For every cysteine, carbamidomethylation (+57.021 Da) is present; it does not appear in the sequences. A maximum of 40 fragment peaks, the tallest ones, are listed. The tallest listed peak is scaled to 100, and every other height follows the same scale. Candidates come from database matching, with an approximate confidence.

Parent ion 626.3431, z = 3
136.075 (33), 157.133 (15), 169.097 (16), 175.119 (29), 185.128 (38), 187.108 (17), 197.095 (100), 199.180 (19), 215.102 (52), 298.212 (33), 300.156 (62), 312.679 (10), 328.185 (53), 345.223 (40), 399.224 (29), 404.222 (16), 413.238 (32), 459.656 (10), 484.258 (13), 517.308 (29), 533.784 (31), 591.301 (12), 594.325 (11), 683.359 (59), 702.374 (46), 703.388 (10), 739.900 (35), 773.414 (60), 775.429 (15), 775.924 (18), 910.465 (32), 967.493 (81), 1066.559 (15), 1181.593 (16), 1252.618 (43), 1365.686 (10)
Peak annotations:
  157.13 int(LA-CO)
  175.12 y1
  185.13 int(LA)
  187.11 a2
  197.10 b2-H2O
  215.10 b2
  298.21 int(LAI)
  300.16 int(DLA)
  328.19 b3
  345.22 y3
  399.22 b4
  413.24 int(DLAI)
  533.78 y10++
  591.30 y11++
  683.36 y13++
  702.37 y6
  739.90 y14++
  773.41 y7
  775.43 y15++
  775.92 y15++ 13C
  910.47 y8
  967.49 y9
  1066.56 y10
  1181.59 y11
  1252.62 y12
Best match: VDLAIIADVGHALEDAVR
Probability: 99%
Modifications: none; Explained intensity: 84%

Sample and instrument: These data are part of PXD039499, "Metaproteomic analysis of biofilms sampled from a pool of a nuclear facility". Recorded for this sample: organism: biofilm bacterial community (Sphingomonas, Caulobacter, Acidovorax); material: biofilm scraped from pool wall; setting: storage pool for radioactive materials in a nuclear facility. Cleaved with trypsin. What were the spectra measured on? Q Exactive HF.